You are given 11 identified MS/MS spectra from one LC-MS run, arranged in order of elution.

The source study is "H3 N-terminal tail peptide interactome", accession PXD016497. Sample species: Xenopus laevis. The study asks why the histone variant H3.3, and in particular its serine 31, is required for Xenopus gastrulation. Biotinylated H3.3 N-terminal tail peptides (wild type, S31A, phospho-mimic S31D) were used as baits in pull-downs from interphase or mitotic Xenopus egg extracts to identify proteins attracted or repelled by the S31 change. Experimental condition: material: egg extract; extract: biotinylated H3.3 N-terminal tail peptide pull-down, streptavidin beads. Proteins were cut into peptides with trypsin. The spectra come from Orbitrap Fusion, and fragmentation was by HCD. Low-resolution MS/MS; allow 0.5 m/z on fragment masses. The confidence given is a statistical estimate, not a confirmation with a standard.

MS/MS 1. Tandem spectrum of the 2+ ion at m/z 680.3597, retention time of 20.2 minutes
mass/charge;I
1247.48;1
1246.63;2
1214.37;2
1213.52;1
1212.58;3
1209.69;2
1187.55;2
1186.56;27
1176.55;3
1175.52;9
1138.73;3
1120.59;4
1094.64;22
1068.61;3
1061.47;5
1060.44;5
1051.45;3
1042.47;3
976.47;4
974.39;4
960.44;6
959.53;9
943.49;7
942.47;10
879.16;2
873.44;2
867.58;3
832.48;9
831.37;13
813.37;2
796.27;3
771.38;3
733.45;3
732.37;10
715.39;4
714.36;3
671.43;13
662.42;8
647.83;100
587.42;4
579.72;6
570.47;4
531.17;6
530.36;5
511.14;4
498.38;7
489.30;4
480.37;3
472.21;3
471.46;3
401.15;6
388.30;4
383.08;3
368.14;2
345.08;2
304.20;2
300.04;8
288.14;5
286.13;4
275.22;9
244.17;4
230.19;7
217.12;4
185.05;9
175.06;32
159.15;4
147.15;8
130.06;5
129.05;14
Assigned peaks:
147.15 → y1
275.22 → y2
388.30 → y3
489.30 → y4
732.37 → y6
831.37 → y7
959.53 → y8
480.37 → y8++
1175.52 → y10
1246.63 → y11
185.05 → b2
300.04 → b3
401.15 → b4
1213.52 → b11
129.05 → y1-H2O
714.36 → y6-H2O
715.39 → y6-NH3
813.37 → y7-H2O
942.47 → y8-NH3
1042.47 → y9-H2O
383.08 → b4-H2O
511.14 → b5-H2O
671.43 → precursor-H2O++
733.45 → y6 13C
943.49 → y8-NH3 13C
960.44 → y8 13C
1176.55 → y10 13C
1247.48 → y11 13C
Top hit: (+42.01)-AADTQVQDTLKK (prob. 99%)
Calculated monoisotopic mass: 1358.7042 Da
Order not fixed by the main ion series: Q7-D8

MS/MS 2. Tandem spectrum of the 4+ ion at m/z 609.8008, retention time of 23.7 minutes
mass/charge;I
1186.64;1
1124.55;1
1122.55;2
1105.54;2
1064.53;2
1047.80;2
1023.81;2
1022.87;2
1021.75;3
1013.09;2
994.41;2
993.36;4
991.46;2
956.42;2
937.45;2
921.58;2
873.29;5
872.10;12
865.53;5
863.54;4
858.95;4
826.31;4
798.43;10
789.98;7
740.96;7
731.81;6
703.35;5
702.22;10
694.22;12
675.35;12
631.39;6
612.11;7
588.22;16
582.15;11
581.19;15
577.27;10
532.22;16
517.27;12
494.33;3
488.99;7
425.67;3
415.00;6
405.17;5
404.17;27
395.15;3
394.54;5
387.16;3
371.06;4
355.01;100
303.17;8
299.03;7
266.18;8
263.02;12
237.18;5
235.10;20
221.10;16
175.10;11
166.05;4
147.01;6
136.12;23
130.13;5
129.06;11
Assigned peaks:
175.10 → y1
303.17 → y2
532.22 → y4
631.39 → y5
702.22 → y6
865.53 → y7
1122.55 → y9
740.96 → y12++
798.43 → y13++
872.10 → y14++
1021.75 → y17++
266.18 → b2
395.15 → b3
581.19 → b5
694.22 → b6
956.42 → b8
731.81 → y12-H2O++
858.95 → b14-H2O++
136.12 → immonium Y
703.35 → y6 13C
Top hit: HQEGEIFDTEKEKYAVTQQR (prob. 98%)
Calculated monoisotopic mass: 2435.1717 Da
Order not fixed by the main ion series: H1-Q2, G4-E5, T9-K11, E12-K13, T17-Q18

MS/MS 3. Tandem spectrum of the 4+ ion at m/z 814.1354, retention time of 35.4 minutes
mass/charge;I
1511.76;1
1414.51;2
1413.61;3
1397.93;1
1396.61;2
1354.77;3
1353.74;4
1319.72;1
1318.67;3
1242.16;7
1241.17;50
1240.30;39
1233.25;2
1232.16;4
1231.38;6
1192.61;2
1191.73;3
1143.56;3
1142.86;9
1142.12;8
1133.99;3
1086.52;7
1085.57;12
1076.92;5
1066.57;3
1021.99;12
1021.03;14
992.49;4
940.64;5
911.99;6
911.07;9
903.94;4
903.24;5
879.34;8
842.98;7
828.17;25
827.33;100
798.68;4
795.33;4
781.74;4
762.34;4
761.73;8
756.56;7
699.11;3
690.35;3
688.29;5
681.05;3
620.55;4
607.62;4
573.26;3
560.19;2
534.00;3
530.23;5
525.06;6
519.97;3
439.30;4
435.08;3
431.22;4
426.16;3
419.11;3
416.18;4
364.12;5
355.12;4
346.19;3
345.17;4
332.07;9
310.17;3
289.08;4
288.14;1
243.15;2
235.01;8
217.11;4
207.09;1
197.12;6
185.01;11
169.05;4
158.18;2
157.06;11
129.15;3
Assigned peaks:
431.22 → y4
560.19 → y5
688.29 → y6
1396.61 → y12
1511.76 → y13
911.07 → y16++
992.49 → y17++
1021.03 → y18++
1142.12 → y20++
1191.73 → y21++
1240.30 → y22++
827.33 → y22+++
1353.74 → y25++
185.01 → b2
332.07 → b3
419.11 → b4
530.23 → b5-H2O
157.06 → a2 or y1-H2O
1085.57 → y19++ or b21-H2O++
Top hit: AIM(+15.99)SEAGVPVIEGYHGDDQSDQHLKEQAGR (prob. 99%)
Calculated monoisotopic mass: 3252.5106 Da
Order not fixed by the main ion series: A1-I2, A6-V8, I11-E12, H15-D17, Q19-L24, Q27-R30

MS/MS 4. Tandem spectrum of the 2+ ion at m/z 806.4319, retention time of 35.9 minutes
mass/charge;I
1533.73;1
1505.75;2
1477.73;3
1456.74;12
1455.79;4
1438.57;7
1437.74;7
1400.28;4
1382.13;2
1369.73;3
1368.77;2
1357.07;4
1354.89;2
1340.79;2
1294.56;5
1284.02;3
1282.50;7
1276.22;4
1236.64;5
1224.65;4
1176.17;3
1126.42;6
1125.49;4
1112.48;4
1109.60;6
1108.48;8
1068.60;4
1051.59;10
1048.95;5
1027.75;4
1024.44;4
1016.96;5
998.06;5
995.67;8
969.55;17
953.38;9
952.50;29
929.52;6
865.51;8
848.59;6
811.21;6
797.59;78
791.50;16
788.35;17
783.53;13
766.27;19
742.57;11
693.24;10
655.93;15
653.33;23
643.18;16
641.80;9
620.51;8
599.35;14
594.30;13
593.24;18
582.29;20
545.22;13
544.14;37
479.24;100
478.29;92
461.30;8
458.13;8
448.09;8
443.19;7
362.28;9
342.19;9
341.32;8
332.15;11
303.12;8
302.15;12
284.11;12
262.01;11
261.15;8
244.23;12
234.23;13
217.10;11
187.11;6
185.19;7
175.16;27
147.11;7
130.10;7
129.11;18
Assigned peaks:
175.16 → y1
599.35 → y5
783.53 → y7
969.55 → y9
1068.60 → y10
655.93 → y13++
302.15 → b3
544.14 → b6
643.18 → b7
1224.65 → b13
1437.74 → b15
582.29 → y5-NH3
653.33 → y6-NH3
865.51 → y8-NH3
952.50 → y9-NH3
1051.59 → y10-NH3
1236.64 → y12-NH3
284.11 → b3-H2O
342.19 → b4-NH3
797.59 → precursor-H2O++
545.22 → b6 13C
953.38 → y9-NH3 13C
1438.57 → b15 13C
Top hit: (+42.01)-ASTGQGVSVLAPNGRR (prob. 99%)
Calculated monoisotopic mass: 1610.8489 Da
Order not fixed by the main ion series: A1-T3, G4-G6, S8-V9, L10-A11, P12-N13, G14-R15

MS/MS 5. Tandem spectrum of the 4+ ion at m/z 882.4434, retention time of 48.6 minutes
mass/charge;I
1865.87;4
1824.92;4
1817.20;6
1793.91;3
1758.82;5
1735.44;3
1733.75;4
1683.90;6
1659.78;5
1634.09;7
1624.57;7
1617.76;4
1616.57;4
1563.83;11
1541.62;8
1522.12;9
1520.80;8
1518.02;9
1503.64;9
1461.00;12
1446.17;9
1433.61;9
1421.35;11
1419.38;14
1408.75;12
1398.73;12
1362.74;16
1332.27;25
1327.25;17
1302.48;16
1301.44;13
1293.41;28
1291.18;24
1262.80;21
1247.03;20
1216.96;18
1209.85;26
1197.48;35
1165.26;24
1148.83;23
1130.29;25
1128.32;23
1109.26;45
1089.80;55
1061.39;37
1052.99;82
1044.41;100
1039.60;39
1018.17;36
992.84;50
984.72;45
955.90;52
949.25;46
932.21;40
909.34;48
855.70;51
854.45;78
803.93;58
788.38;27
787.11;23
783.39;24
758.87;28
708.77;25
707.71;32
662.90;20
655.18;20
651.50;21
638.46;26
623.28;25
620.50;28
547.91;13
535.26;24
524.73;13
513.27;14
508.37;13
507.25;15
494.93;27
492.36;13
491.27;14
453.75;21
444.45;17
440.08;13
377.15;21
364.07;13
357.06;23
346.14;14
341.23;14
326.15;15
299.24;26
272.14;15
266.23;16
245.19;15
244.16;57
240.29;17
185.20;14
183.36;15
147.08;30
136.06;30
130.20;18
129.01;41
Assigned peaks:
147.08 → y1
494.93 → y8++
949.25 → y17++
984.72 → y18++
788.38 → y21+++
932.21 → y25+++
955.90 → y26+++
185.20 → b2
299.24 → b3
535.26 → b5
1302.48 → b12
909.34 → b17++
992.84 → b19++
1634.09 → b30++
129.01 → y1-H2O
1541.62 → b14-H2O
1683.90 → b16-H2O
Top hit: LANVHQATSENHEQAADPAIQALESRQEDILK (prob. 99%)
Calculated monoisotopic mass: 3525.7448 Da
Order not fixed by the main ion series: L1-A2, V4-H5, T8-N11, E13-Q14, A16-D17, P18-A19, I20-E24, S25-I30

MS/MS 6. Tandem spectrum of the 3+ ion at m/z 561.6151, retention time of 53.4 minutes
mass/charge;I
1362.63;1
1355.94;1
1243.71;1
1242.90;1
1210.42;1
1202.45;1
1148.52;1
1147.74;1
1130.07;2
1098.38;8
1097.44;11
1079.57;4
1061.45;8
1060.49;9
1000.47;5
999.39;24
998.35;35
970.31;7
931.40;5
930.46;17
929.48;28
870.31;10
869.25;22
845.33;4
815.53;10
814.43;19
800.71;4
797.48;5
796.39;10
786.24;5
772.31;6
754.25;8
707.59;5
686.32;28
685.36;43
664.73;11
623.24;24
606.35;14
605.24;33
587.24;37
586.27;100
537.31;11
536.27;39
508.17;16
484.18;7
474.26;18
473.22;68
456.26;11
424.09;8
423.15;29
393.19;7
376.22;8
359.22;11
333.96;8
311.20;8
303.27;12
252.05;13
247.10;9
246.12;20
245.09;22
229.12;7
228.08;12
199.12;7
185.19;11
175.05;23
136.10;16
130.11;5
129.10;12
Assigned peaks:
175.05 → y1
246.12 → y2
359.22 → y3
473.22 → y4
586.27 → y5
685.36 → y6
814.43 → y7
929.48 → y8
1060.49 → y9
252.05 → b2
423.15 → b4
536.27 → b5
623.24 → b6
754.25 → b7
869.25 → b8
998.35 → b9
1097.44 → b10
1210.42 → b11
228.08 → y2-H2O
796.39 → y7-H2O
605.24 → b6-H2O
456.26 → y4-NH3 or y8-H2O++
424.09 → b4 13C
474.26 → y4 13C
537.31 → b5 13C
587.24 → y5 13C
606.35 → b6-H2O 13C
797.48 → y7-H2O 13C
815.53 → y7 13C
870.31 → b8 13C
930.46 → y8 13C
999.39 → b9 13C
1098.38 → b10 13C
Top hit: HNGNISMDEVINIAR (prob. 99%)
Calculated monoisotopic mass: 1681.8206 Da
Order not fixed by the main ion series: H1-N2, G3-N4

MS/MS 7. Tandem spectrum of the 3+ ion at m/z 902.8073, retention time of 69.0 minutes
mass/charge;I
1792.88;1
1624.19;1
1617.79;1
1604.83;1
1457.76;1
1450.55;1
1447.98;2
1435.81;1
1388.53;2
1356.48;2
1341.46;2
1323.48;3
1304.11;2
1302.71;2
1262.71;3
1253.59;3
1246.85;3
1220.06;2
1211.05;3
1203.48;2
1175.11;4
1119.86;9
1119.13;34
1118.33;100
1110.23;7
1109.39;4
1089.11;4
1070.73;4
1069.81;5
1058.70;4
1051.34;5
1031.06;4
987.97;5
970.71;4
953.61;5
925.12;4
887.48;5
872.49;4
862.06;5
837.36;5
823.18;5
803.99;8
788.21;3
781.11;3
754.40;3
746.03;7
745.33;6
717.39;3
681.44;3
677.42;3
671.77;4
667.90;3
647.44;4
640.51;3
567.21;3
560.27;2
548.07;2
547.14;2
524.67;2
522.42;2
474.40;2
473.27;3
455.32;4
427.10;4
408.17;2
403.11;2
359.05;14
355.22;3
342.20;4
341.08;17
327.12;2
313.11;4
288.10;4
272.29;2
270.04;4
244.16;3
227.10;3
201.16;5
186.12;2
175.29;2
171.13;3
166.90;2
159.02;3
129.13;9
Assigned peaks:
175.29 → y1
803.99 → y15++
1069.81 → y20++
1118.33 → y21++
1253.59 → y24++
201.16 → b2
288.10 → b3
359.05 → b4
640.51 → b7
270.04 → b3-H2O
341.08 → b4-H2O
Top hit: AESAIPAEESDQLLIRPLGAGQEVGR (prob. 90%)
Calculated monoisotopic mass: 2705.3984 Da
Order not fixed by the main ion series: A1-E2, E8-D11, Q12-G25

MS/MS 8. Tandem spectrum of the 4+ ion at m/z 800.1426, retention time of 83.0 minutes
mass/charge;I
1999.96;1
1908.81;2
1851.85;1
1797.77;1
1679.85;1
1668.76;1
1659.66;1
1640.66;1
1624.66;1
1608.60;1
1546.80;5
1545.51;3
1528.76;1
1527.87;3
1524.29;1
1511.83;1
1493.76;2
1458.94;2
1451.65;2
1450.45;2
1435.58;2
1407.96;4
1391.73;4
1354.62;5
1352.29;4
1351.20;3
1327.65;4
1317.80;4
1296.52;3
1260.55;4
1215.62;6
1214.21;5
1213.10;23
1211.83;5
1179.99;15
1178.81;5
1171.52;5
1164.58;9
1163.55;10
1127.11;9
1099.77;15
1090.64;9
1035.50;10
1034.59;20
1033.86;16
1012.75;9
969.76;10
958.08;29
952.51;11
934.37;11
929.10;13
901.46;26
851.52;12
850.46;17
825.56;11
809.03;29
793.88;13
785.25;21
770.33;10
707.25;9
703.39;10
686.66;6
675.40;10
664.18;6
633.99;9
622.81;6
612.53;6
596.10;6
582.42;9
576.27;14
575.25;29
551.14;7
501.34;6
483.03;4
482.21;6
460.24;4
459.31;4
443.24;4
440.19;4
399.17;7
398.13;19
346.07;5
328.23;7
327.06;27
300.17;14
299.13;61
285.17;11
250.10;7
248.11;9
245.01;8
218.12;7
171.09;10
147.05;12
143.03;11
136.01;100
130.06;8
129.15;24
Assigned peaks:
147.05 → y1
248.11 → y2
575.25 → y5
703.39 → y6
850.46 → y7
482.21 → y8++
1034.59 → y9
1163.55 → y10
582.42 → y10++
707.25 → y12++
686.66 → y18+++
1213.10 → y21++
809.03 → y21+++
1351.20 → y23++
958.08 → y25+++
327.06 → b2
398.13 → b3
129.15 → y1-H2O
460.24 → y4-H2O
1391.73 → y24-H2O++
299.13 → a2
901.46 → y23+++ or b23-H2O+++
934.37 → y24+++ or y16-H2O++
136.01 → immonium Y
399.17 → b3 13C
576.27 → y5 13C
851.52 → y7 13C
1035.50 → y9 13C
1164.58 → y10 13C
Top hit: YYAVNYPLRDGIDDESYEAIFKPVMTK (prob. 99%)
Calculated monoisotopic mass: 3196.5427 Da
Order not fixed by the main ion series: N5-Y6, P7-R9, D10-E15, S16-Y17, P23-M25

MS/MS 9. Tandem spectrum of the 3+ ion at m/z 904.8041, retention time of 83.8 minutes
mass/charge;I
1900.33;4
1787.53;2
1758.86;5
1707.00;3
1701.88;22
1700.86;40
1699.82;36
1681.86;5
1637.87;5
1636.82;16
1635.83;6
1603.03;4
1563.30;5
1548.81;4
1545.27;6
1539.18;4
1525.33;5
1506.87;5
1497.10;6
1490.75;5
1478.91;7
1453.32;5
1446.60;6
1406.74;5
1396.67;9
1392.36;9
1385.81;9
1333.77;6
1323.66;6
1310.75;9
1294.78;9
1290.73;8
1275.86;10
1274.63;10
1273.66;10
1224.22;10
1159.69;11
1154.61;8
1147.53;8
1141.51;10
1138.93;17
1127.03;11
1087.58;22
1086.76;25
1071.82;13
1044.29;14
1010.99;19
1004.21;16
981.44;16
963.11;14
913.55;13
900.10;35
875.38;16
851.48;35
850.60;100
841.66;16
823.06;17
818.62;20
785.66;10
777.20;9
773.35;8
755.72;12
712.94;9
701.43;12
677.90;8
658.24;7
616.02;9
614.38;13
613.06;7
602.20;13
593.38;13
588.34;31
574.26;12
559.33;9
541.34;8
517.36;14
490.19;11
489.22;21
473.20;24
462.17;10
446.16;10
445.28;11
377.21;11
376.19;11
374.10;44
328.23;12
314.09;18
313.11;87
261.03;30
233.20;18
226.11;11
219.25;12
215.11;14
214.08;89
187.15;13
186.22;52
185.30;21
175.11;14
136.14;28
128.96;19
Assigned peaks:
377.21 → y3
1273.66 → y11
1699.82 → y17
850.60 → y17++
900.10 → y18++
1086.76 → y21++
214.08 → b2
313.11 → b3
541.34 → b5
473.20 → y4-NH3
1681.86 → y17-H2O
1290.73 → y25-H2O++
1159.69 → b23-H2O++
186.22 → a2
773.35 → y15++ or a7
136.14 → immonium Y
1274.63 → y11 13C
1700.86 → y17 13C
Top hit: NVVIDPYLVPGGGASEM(+15.99)SVAHILTEK (prob. 90%)
Calculated monoisotopic mass: 2711.3840 Da
Order not fixed by the main ion series: N1-V2, I4-D5, P6-L8, P10-S15, E16-L23, T24-K26

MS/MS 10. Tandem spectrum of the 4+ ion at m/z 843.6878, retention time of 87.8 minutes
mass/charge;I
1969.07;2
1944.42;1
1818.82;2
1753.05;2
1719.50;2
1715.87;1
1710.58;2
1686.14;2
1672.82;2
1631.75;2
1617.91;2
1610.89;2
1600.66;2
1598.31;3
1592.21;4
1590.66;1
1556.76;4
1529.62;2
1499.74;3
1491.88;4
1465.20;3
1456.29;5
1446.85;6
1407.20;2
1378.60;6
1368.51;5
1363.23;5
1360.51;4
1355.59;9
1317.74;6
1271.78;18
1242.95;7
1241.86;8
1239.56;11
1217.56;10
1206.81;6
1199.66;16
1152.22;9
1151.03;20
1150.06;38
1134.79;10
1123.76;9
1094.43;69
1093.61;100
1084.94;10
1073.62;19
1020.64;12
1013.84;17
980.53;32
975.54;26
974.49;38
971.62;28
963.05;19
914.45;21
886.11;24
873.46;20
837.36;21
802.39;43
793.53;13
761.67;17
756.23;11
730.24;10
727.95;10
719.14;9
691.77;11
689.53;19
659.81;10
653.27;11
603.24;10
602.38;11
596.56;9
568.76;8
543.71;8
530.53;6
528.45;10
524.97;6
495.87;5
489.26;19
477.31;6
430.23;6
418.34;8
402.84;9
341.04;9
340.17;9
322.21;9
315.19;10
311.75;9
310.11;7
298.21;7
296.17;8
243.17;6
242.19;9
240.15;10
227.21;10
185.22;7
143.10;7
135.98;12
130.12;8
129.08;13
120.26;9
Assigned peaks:
418.34 → y4
489.26 → y5
602.38 → y6
689.53 → y7
802.39 → y8
873.46 → y9
974.49 → y10
1073.62 → y11
1499.74 → y15
495.87 → b9++
727.95 → b13++
1672.82 → b15
837.36 → b15++
980.53 → b18++
1093.61 → b20++
1150.06 → b21++
1199.66 → b22++
1556.76 → b30++
129.08 → y1-H2O
242.19 → y2-H2O
971.62 → b18-H2O++
1084.94 → b20-NH3++ or b20-H2O++
975.54 → y10 13C
Top hit: NFTGRNDANPETHAFVTSPEIVTALSIAGTLK (prob. 99%)
Calculated monoisotopic mass: 3370.7157 Da
Order not fixed by the main ion series: N1-N9, P10-H13, A14-F15, V16-T17, P19-E20, G29-T30, L31-K32

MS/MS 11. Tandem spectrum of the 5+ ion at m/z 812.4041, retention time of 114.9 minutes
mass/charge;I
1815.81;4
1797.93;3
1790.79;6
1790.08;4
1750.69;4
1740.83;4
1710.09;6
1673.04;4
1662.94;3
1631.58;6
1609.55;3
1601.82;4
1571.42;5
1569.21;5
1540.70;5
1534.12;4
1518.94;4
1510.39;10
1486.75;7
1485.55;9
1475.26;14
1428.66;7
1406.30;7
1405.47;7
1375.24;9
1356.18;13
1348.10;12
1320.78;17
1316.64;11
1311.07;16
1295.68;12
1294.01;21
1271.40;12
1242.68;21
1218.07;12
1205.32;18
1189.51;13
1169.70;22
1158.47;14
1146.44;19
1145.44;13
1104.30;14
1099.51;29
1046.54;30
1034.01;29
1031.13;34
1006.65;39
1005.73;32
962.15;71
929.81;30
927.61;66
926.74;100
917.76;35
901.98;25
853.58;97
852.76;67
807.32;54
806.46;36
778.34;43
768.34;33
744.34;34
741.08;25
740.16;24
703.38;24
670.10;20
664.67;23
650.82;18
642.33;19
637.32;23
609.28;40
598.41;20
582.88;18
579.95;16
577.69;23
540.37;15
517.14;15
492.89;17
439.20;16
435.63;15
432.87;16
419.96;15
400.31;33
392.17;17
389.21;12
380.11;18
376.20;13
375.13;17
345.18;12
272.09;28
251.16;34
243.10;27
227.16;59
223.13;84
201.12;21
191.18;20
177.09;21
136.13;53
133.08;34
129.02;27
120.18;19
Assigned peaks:
272.09 → y2
400.31 → y3
642.33 → y5
917.76 → y7
1046.54 → y8
1534.12 → y13
926.74 → y16++
962.15 → y17++
1005.73 → y18++
1146.44 → y30+++
251.16 → b2
380.11 → b3
1485.55 → b12
1104.30 → b19++
1571.42 → b28++
1295.68 → b34+++
1710.09 → y30-H2O++
1631.58 → b13-NH3
223.13 → a2
120.18 → immonium F
136.13 → immonium Y
1486.75 → b12 13C
Top hit: SYEELEENYTRAYSEALSAFGNGALFVEKFIEKPR (prob. 99%)
Calculated monoisotopic mass: 4056.9745 Da
Order not fixed by the main ion series: S1-Y2, E4-L5, E6-A12, Y13-L17, F20-N22, G23-V27, K29-F30, I31-E32